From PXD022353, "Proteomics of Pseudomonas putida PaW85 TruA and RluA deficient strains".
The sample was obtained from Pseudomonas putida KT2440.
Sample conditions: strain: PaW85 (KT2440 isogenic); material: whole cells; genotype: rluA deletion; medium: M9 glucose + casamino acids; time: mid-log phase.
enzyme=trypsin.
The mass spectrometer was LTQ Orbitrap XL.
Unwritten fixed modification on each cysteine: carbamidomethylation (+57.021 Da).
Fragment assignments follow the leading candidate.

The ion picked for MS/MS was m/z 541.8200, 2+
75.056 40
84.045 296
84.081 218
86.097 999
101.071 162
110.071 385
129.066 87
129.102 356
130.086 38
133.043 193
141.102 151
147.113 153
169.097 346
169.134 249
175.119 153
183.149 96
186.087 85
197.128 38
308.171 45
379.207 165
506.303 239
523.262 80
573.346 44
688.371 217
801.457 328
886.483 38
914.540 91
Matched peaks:
immonium K-NH3 84.081
immonium L/I 86.097
a2+ 141.102
b2+ 169.097
y1+ 175.119
y9++ 506.303
y5+ 573.346
y6+ 688.371
y7+ 801.457
y8+ 914.540
Peptide: APILDGNVKR (confidence 0.99)
Modified residues: none; Precursor mass error: +1.0 ppm; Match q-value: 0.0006; Source protein: Adenine DNA glycosylase (mutY, Q88R48); Location: 134-143; Species: Pseudomonas putida; Neutral mass: 1081.625 Da; Order not fixed by the main ion series: G6-K9